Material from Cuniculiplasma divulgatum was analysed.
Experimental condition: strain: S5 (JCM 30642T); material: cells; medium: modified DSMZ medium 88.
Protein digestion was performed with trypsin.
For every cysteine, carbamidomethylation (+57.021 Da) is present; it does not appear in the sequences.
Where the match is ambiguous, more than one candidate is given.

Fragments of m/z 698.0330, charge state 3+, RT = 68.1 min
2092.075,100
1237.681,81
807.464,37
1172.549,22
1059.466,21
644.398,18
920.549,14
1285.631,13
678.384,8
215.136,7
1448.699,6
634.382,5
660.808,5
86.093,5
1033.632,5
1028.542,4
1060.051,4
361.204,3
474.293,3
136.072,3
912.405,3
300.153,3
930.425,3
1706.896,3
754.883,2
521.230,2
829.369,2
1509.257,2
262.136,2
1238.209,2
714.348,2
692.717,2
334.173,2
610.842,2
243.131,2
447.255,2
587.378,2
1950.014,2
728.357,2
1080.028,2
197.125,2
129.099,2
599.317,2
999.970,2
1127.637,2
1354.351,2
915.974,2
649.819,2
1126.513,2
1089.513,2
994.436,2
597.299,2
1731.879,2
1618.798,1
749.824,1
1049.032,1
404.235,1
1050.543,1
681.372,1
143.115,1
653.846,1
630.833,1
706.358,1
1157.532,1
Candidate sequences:
* KQGGDIDDTELIYGIIVDK - 99%
Monoisotopic mass: 2091.0736 Da
Explained intensity: 60%
Cleavages seen: 12 of 18
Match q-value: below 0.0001
Fragment assignments:
262.14 y2
361.20 y3
404.24 y7++
474.29 y4
521.23 b10-H2O++
587.38 y5
599.32 b6
644.40 y6
681.37 y12-NH3++
714.35 b7
807.46 y7
829.37 b8
912.41 b9-H2O
915.97 b17++
920.55 y8
930.43 b9
1033.63 y9
1059.47 b10
1172.55 b11
1285.63 b12
1448.70 b13
1618.80 b15
1731.88 b16
2092.08 prec